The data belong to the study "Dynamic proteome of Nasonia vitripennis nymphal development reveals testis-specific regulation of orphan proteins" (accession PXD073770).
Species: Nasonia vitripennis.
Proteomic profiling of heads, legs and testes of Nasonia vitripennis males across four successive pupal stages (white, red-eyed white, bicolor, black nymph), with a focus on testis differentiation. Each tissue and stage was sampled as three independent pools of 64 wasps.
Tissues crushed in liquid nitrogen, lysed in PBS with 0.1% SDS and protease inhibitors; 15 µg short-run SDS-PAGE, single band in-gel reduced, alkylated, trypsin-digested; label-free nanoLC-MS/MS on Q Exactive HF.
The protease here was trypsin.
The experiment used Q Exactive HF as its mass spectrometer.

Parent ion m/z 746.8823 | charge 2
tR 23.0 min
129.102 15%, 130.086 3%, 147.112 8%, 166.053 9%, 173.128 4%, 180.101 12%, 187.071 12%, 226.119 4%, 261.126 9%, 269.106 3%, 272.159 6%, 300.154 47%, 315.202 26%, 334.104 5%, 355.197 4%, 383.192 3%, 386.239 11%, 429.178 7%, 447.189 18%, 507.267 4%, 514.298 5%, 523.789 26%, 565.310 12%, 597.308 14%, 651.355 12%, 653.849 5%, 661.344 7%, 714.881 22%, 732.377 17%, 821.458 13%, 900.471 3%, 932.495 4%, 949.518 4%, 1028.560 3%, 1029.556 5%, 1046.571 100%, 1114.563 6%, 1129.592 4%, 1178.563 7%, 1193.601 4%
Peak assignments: 129.102 y_1-H2O; 130.086 y_1-NH3; 147.112 y_1; 187.071 b_2; 226.119 int. PQ; 261.126 int. IM[+15.9949]; 272.159 a_3; 300.154 b_3; 315.202 y_3; 383.192 b_4-CH4SO; 386.239 y_4; 429.178 b_4-H2O; 447.189 b_4; 514.298 y_5; 523.789 y_10²⁺; 565.310 y_11-CH4SO²⁺; 597.308 y_11²⁺; 651.355 y_6; 653.849 y_12²⁺; 661.344 int. PQGLHQ; 714.881 parent-CH4SO²⁺; 821.458 y_8; 932.495 y_9-NH3; 949.518 y_9; 1046.571 y_10; 1114.563 b_11-CH4SO; 1178.563 b_11; 1193.601 y_11
Rank 1: GEIM[+15.9949]PQGLHQAPAK [confident, 99%]
Calculated mass: 1491.7504 Da
Precursor error: -0.2 ppm
Species: Nasonia vitripennis